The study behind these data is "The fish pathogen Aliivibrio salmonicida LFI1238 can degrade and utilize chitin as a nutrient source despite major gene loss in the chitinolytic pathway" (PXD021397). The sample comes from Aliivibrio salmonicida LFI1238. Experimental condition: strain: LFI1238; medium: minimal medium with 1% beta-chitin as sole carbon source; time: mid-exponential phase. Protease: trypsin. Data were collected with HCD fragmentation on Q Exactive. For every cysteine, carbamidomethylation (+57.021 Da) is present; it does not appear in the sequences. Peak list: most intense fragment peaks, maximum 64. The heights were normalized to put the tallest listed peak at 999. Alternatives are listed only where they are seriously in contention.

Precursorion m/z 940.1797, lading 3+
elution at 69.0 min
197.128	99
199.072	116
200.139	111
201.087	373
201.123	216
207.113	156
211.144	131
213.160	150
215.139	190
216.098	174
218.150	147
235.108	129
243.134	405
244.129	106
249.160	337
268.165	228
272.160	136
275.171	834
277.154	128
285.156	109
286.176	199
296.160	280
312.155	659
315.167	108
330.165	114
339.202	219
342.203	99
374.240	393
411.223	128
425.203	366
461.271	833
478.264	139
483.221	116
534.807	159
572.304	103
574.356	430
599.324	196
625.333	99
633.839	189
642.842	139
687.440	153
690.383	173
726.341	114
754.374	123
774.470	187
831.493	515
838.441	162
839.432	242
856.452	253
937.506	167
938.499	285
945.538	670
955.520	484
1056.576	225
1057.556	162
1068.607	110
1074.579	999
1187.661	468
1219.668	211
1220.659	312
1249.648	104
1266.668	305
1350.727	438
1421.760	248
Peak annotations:
ion	m/z
int(IT-H2O)	197.128
y2-H2O	200.139
y2-NH3	201.123
int(AY-CO)	207.113
int(IV)	213.160
int(IT)	215.139
int(NT)	216.098
y2	218.150
int(AY)	235.108
int(LE)	243.134
int(SVG)	244.129
int(YI-CO)	249.160
b3-H2O	268.165
int(SLA)	272.160
y3	275.171
int(YI)	277.154
int(NGI)	285.156
b3	286.176
int(LES-H2O)	312.155
int(SVGA)	315.167
int(LES)	330.165
b4-H2O	339.202
int(VLE)	342.203
y4	374.240
y5	461.271
b6	572.304
y6	574.356
y7	687.440
b8-NH3	726.341
y8	774.470
y9	831.493
b9-H2O	838.441
b9-NH3	839.432
b9	856.452
b10-H2O	937.506
b10-NH3	938.499
y10	945.538
b10	955.520
y11-H2O	1056.576
y11-NH3	1057.556
b11	1068.607
y11	1074.579
y12	1187.661
b13-H2O	1266.668
y13	1350.727
y14	1421.760
Top candidate: AITANTNGIVLESLAYIENGSLLSVGAK
Estimated confidence: 99%
Modified residues: none
Formula: C124H208N32O42
Theoretical neutral mass: 2817.5124 Da
Precursor mass error: +1.7 ppm
Intensity explained: 79%
Bonds covered: 18 of 27
Source protein: Membrane protein (VSAL_II0322, B6EQU8)
Protein positions: 412-439
Taxon: Aliivibrio salmonicida
Measured neutral mass: 2817.517 Da